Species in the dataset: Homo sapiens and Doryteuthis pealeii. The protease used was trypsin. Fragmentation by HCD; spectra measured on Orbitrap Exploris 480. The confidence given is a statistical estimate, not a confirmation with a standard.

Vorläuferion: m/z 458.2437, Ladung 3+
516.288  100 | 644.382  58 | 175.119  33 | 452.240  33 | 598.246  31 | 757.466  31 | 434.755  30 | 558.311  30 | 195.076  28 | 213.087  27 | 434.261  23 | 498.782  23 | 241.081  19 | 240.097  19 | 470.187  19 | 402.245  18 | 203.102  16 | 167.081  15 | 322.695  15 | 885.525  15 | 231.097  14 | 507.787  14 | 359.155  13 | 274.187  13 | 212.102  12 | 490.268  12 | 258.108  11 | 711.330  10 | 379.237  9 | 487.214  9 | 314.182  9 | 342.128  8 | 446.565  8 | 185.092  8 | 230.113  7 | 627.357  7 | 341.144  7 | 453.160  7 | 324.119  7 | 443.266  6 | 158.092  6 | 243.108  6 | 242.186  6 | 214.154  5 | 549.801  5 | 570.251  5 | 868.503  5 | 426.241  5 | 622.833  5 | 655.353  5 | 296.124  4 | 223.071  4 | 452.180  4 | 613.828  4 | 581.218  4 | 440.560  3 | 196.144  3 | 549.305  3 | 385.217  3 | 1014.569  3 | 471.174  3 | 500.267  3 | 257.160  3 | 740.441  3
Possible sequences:
1) QETEQLKNQVR 99%
Bonds covered: 10 of 10; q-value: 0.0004; Residues the ladder does not order: none
Explained peaks:
516.288  100 y4 | 644.382  58 y5 | 175.119  33 y1 | 452.240  33 precursor-H2O³⁺ | 598.246  31 b5-H2O | 757.466  31 y6 | 434.755  30 y7-NH3²⁺ | 558.311  30 y9²⁺ | 195.076  28 ? | 213.087  27 int(ET-H2O) | 434.261  23 ? | 498.782  23 y8-H2O²⁺ | 241.081  19 b2-NH3 | 240.097  19 b2-H2O | 470.187  19 b4-H2O | 402.245  18 y3 | 203.102  16 int(ET-CO) | 167.081  15 ? | 322.695  15 y5²⁺ | 885.525  15 y7 | 231.097  14 int(ET) | 507.787  14 y8²⁺ | 359.155  13 b3 | 274.187  13 y2 | 212.102  12 ? | 490.268  12 ? | 258.108  11 b2 | 711.330  10 b6-H2O | 379.237  9 y6²⁺ | 487.214  9 ? | 314.182  9 y5-NH3²⁺ | 342.128  8 b3-NH3 | 446.565  8 ? | 185.092  8 ? | 230.113  7 a2 | 627.357  7 y5-NH3 | 341.144  7 b3-H2O | 453.160  7 ? | 324.119  7 ? | 443.266  6 y7²⁺ | 158.092  6 y1-NH3 | 243.108  6 int(NQ) | 242.186  6 int(LK) | 214.154  5 ? | 549.801  5 y9-NH3²⁺ | 570.251  5 ? | 868.503  5 y7-NH3 | 426.241  5 ? | 622.833  5 y10²⁺ | 655.353  5 ? | 296.124  4 ? | 223.071  4 ? | 452.180  4 ? | 613.828  4 y10-H2O²⁺ | 581.218  4 ? | 440.560  3 ? | 196.144  3 ? | 549.305  3 y9-H2O²⁺ | 385.217  3 y3-NH3 | 1014.569  3 y8 | 471.174  3 b4-NH3 | 500.267  3 ? | 257.160  3 y2-NH3 | 740.441  3 y6-NH3